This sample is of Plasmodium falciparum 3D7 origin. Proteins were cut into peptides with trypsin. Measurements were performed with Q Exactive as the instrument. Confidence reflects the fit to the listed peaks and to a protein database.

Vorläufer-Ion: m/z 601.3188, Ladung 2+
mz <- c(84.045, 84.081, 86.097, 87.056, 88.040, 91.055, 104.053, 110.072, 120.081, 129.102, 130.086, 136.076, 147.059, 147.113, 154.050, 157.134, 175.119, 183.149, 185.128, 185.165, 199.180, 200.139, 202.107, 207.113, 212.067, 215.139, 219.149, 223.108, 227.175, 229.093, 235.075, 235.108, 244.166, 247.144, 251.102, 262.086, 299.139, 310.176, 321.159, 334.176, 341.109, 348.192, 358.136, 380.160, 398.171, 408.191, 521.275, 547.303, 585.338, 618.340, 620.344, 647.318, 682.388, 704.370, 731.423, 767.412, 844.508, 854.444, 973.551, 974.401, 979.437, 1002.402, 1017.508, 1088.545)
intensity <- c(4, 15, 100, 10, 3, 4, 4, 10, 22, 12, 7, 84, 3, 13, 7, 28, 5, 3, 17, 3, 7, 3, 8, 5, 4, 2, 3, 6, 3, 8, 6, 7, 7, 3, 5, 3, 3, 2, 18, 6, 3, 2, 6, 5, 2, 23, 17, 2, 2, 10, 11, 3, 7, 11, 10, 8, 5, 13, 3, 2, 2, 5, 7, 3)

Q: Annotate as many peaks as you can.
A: 175.119 y1 +R, 547.303 y4 +LVC(cam), 618.340 y5 +A, 731.423 y6 +I, 844.508 y7 +L, 973.551 y8 +E, 229.093 b2 +NN, 358.136 b3 +E, 212.067 b2-NH3, 341.109 b3-NH3, 87.056 a1, 84.045 E-H2O immonium, 86.097 L/I immonium

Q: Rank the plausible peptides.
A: NNELIALVC(cam)R
P(correct): 99%
Lower-ranked matches: -

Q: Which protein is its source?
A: Inosine-5'-monophosphate dehydrogenase (PF3D7_0920800, Q8I2U5), residues 198 to 207.

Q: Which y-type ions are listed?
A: y1, y4, y5, y6, y7 and y8.